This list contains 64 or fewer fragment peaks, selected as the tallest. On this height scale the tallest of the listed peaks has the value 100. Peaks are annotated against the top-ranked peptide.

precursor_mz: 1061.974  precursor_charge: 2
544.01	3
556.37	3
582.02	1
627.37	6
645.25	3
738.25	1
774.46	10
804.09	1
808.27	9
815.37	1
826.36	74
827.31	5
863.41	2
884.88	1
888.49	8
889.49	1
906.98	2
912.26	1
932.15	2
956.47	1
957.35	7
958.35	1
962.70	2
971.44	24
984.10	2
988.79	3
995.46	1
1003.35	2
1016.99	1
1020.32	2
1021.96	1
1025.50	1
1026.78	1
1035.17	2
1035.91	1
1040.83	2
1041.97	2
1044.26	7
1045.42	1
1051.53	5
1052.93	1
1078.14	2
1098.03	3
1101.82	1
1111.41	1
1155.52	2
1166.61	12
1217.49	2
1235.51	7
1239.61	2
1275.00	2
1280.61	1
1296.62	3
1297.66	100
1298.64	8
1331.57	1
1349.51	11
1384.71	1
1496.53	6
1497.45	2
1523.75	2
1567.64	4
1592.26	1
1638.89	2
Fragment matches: 826.36 -> y7 | 957.35 -> y8 | 1235.51 -> y10 | 1349.51 -> y11 | 1496.53 -> y12 | 1567.64 -> y13 | 556.37 -> b3 | 627.37 -> b4 | 774.46 -> b5 | 888.49 -> b6 | 1051.53 -> b7 | 1166.61 -> b8 | 1297.66 -> b9 | 1523.75 -> b11 | 808.27 -> y7-H2O | 827.31 -> y7 M+1 | 889.49 -> b6 M+1 | 958.35 -> y8 M+1 | 1298.64 -> b9 M+1 | 1497.45 -> y12 M+1
Matches:
* [TMT6plex]-VNIAFNYDMPEDSDTY (confidence 99%)
Calculated mass: 2121.9404 Da
Explained intensity: 73%
Bonds covered: 8 of 15
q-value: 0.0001
Measured neutral mass: 2121.933 Da
Residues whose order the peaks leave open: V1-I3, P10-E11, D12-Y16

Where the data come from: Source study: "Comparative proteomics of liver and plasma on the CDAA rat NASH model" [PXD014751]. The sample was sourced from Rattus norvegicus. Sample conditions: strain: Han Wistar (RjHan:WI); time: 12 weeks on diet; diet: CDAA and CSAA animals mixed in one TMT plex. Digestion protease: trypsin. The spectra come from Orbitrap Fusion Lumos, and fragmentation was by CID. Fragment tolerance: 0.5 m/z.